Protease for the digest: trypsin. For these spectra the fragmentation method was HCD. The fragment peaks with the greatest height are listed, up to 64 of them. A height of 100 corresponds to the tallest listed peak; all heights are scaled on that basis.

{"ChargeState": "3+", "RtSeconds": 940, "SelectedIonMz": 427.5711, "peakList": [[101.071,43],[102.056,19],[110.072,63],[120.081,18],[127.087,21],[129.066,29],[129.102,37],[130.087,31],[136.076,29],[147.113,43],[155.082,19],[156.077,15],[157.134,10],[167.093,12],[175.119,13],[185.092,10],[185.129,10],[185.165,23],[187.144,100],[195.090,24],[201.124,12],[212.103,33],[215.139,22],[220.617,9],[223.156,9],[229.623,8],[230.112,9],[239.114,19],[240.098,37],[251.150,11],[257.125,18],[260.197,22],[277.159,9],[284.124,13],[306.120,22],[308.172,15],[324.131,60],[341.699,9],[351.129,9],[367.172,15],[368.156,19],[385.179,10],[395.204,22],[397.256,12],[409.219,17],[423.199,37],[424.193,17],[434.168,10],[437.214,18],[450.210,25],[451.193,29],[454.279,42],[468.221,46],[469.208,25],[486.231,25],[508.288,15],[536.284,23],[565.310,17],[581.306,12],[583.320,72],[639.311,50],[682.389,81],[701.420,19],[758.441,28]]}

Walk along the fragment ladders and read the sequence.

Taking the precursor at m/z 427.5711 with its charge of 3+, we get a neutral mass of 1279.691 Da.

y ions, from the C-terminus, starting at water plus a proton (19.018):
y1 147.113: +128.095 = K
y2 260.197: +113.084 = L/I
y3 397.256: +137.059 = H
y4 454.279: +57.023 = G
y5 583.320: +129.041 = E
y6 682.389: +99.069 = V
How far from the last y ion to MH+? 598.31 = residues left unassigned

b ladder, starting at 1.007 for a proton, read from the N-terminus:
b2 257.125: +256.118 = tentatively Q + Q
b3 385.179: +128.054 = Q
b4 486.231: +101.052 = T

The complement of y 682.389 lies 113.09 from b 486.231: L/I

Result: [256.118]QTLVEGHLK, incomplete where a mass is shown. Any L could be I.

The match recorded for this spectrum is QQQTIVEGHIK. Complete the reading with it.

QQ weighs 256.117, for the gap of 256.118.
Total: 1279.688 Da calculated, 1279.691 Da from the precursor.

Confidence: very strong, 99%
Matched peaks:
y1	147.11
y2	260.20
y3	397.26
y4	454.28
y5	583.32
y6	682.39
y6^2	341.70
b2	257.13
b3	385.18
b4	486.23
y1-H2O	129.10
y1-NH3	130.09
y5-H2O	565.31
b2-H2O	239.11
b2-NH3	240.10
b3-H2O	367.17
b3-NH3	368.16
b4-H2O	468.22
b4-NH3	469.21
b5-H2O	581.31
a1	101.07
int GH-CO	167.09
int TI-CO	187.14
int GH	195.09
int QT-H2O	212.10
int TI	215.14
int HI-CO	223.16
int QT	230.11
int HI	251.15
int EGH-H2O	306.12
int GHI	308.17
int EGH	324.13
int VEGH	423.20
int EGHI	437.21
E immonium	102.06
H immonium	110.07